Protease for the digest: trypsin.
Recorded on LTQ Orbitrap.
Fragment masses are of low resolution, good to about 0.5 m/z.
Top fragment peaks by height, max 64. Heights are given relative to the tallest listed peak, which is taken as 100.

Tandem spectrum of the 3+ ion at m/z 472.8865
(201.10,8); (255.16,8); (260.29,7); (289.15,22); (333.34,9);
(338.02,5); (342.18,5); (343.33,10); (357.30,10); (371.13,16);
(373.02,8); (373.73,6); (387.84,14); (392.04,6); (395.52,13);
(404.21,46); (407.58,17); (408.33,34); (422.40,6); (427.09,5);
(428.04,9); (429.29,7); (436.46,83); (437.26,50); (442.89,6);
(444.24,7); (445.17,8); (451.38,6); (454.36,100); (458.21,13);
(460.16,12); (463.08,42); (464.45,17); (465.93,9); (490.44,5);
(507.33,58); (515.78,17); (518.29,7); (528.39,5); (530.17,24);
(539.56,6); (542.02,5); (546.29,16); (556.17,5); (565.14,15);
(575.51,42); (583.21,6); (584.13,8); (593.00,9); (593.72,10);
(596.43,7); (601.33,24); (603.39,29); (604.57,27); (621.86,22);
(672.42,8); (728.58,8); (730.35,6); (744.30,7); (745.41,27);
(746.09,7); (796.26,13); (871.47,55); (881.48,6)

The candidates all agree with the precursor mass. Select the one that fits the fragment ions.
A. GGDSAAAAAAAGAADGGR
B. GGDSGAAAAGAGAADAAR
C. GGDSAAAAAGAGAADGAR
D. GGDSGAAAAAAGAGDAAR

Option A. Per candidate, the matched b and y ions number 14 for A, 4 for B, 8 for C and 4 for D.

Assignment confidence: 99%
Annotated peaks: [(289.15, "y3 +GGR"), (404.21, "y4 +D"), (546.29, "y6 +AA"), (603.39, "y7 +G"), (745.41, "y9 +AA"), (444.24, "y11^2 +AA"), (530.17, "b7"), (601.33, "b8 +A"), (672.42, "b9 +A"), (407.58, "b11^2 +AA"), (871.47, "b12 +G"), (436.46, "b12^2"), (507.33, "b14^2 +AA"), (621.86, "b17^2 +DGG"), (458.21, "y5-17"), (583.21, "b8-18")]